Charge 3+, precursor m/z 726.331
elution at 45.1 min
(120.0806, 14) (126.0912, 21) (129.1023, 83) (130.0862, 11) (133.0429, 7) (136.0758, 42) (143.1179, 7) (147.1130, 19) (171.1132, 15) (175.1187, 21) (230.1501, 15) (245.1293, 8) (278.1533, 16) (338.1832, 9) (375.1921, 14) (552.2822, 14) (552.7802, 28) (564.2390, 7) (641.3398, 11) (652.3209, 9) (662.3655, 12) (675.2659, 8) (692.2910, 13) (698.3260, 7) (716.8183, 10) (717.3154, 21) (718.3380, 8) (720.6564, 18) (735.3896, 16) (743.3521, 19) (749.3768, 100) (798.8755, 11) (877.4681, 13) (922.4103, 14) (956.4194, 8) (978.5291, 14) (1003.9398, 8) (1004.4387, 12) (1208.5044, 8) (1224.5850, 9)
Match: (ac)-KYDDQPC(cam)SYTKPFVC(cam)AR (high)
Mods: acetylation on the N-terminus, carbamidomethylation on C7 and carbamidomethylation on C15; Formula: C95H141N25O30S2; Theoretical neutral mass: 2175.9718 Da; Backbone bonds with an ion: 8 of 16; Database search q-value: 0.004; Source protein: C-type lectin domain-containing protein (LOC127363565, A0A8P4GFC2); Location: 154-170; Taxon: Dicentrarchus labrax; Order taken from the database: D3-Q5, P6-Y9, F13-A16
Peaks accounted for: y6 at 749.3768, immonium Y at 136.0758, y1 at 175.1187, y12^2 at 743.3521, precursor-17^3 at 720.6564, b1 at 171.1132, internal TK at 230.1501, immonium F at 120.0806, y6^2 at 375.1921, y15^2 at 922.4103, y8 at 978.5291, y7 at 877.4681, b5 at 692.2910, y16^2 M+1 at 1004.4387, y13-17^2 at 798.8755, y5 at 652.3209, y16^2 at 1003.9398, b5-17 at 675.2659, internal PF at 245.1293, immonium C(cam) at 133.0429, a1 at 143.1179

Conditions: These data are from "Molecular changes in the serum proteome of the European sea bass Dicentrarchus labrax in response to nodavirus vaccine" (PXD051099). Material from Dicentrarchus labrax was analysed. Sample conditions: material: blood serum. Proteins were subjected to digestion with trypsin. Instrument | Orbitrap Exploris 480.